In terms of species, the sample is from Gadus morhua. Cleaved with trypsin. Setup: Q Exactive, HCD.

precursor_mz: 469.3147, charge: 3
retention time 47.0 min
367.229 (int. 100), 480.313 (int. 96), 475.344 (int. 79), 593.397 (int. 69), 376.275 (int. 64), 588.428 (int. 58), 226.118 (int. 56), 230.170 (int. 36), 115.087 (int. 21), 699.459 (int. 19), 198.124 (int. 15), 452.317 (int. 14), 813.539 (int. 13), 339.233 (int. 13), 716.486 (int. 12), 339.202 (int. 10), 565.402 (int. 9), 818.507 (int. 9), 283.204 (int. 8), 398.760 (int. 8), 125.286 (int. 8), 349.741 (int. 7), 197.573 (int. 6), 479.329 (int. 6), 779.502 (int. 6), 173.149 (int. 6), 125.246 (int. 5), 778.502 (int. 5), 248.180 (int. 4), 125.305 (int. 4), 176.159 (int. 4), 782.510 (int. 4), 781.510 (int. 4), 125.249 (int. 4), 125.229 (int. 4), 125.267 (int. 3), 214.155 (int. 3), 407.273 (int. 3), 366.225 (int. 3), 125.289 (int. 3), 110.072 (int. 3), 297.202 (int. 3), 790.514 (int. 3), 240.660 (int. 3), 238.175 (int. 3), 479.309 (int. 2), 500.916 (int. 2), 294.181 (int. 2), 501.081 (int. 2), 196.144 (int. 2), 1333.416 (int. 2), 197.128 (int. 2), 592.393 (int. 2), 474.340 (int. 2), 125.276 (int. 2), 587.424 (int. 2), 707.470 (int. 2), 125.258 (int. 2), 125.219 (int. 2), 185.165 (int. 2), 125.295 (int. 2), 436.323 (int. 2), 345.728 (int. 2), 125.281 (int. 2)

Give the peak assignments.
{"376.275": "y1", "475.344": "y2", "238.175": "y2^2", "588.428": "y3", "716.486": "y4", "813.539": "y5", "407.273": "y5^2", "367.229": "b1", "480.313": "b2", "240.660": "b2^2", "593.397": "b3", "297.202": "b3^2", "345.728": "b4^2", "818.507": "b5", "699.459": "y4-NH3", "398.760": "y5-NH3^2", "339.233": "a1", "452.317": "a2", "565.402": "a3", "790.514": "a5", "198.124": "internal PQ-CO", "226.118": "internal PQ", "339.202": "internal IPQ", "110.072": "H immonium", "230.170": "intact tag"}

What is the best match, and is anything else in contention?
[TMT6plex]-HIIPQIVK[TMT6plex] - 99%

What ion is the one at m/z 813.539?
Ion y5 is the peak at m/z 813.539: the last 5 residues (PQIVK), charge 1+.

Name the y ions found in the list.
y1, y2, y3, y4 and y5.